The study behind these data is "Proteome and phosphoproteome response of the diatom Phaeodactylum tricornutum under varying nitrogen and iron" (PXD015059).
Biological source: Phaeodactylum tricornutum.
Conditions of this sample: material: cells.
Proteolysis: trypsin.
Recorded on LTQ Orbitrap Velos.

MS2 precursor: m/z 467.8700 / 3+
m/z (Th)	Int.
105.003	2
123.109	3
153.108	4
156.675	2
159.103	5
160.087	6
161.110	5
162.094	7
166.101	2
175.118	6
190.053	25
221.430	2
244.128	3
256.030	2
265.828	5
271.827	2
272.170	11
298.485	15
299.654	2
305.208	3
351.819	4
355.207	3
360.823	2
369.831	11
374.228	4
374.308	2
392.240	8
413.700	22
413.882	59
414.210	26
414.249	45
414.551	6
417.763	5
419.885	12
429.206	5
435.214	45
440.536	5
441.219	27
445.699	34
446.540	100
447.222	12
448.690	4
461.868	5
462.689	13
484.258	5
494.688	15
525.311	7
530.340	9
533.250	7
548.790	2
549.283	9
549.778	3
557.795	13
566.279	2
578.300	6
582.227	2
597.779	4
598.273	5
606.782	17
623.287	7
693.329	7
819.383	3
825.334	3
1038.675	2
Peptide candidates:
- [+42.0106]-M[+15.9949]FGDRRS[+79.9663]PAAR (prob. 0.90)
Mods: acetylation on the N-terminus, oxidation on M1 and phosphorylation on S7
Formula: C54H89N20O20PS
Monoisotopic mass: 1400.6020 Da
Mass error: -9.9 ppm
Intensity explained: 49%
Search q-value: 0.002
Stretches of unproven order: G3-D4, R5-S7
Assignments:
- 159.10: y3^2
- 175.12: y1
- 190.05: b1
- 414.25: y4
- 435.21: precursor-H3PO4^3
- 445.70: b7-H3PO4^2
- 446.54: precursor-CH4SO^3
- 447.22: y7^2
- 461.87: precursor-H2O^3
- 484.26: y9-H3PO4^2
- 494.69: b7^2
- 533.25: y9^2
- 557.80: y10-H3PO4^2
- 597.78: y10-H2O^2
- 598.27: y10-NH3^2
- 606.78: y10^2